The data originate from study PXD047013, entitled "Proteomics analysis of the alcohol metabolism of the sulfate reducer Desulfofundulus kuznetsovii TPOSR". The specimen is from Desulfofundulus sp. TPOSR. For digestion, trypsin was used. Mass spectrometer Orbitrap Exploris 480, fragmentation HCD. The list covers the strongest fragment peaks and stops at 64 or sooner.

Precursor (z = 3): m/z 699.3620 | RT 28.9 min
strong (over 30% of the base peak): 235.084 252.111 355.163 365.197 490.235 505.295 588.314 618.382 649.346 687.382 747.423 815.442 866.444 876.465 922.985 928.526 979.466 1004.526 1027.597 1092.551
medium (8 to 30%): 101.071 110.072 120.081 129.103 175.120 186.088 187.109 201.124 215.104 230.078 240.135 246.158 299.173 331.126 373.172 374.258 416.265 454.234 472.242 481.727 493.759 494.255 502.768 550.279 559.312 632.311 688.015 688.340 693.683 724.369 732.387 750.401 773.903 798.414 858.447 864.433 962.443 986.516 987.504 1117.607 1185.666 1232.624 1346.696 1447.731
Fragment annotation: 175.12 -> y1+ | 246.16 -> y2+ | 374.26 -> y3+ | 505.30 -> y4+ | 618.38 -> y5+ | 747.42 -> y6+ | 876.47 -> y7+ | 1004.53 -> y8+ | 502.77 -> y8++ | 1117.61 -> y9+ | 559.31 -> y9++ | 1346.70 -> y11+ | 1447.73 -> y12+ | 724.37 -> y12++ | 773.90 -> y13++ | 866.44 -> y15++ | 922.99 -> y16++ | 252.11 -> b2+ | 365.20 -> b3+ | 550.28 -> b5+ | 649.35 -> b6+ | 750.40 -> b7+ | 864.43 -> b8+ | 979.47 -> b9+ | 490.24 -> b9++ | 1092.55 -> b10+ | 986.52 -> y8-H2O+ | 987.50 -> y8-NH3+ | 493.76 -> y8-H2O++ | 494.26 -> y8-NH3++ | 235.08 -> b2-NH3+ | 732.39 -> b7-H2O+ | 962.44 -> b9-NH3+ | 481.73 -> b9-NH3++ | 693.68 -> precursor-NH3+++ | 186.09 -> int(GQ) | 201.12 -> int(VT) | 230.08 -> int(ND) | 299.17 -> int(LGQ) | 331.13 -> int(TND) | 101.07 -> immonium Q | 110.07 -> immonium H
Shortlist: {"NHLGQVTNDLQEEIMKAR": 0.99}
Modifications: none
Chemical formula: C87H146N28O30S
Monoisotopic mass: 2095.0480 Da
Explained intensity: 67%
Bond coverage: 15 of 17
Neutral mass: 2095.064 Da
Order not shown by the fragments: N1-H2, G4-Q5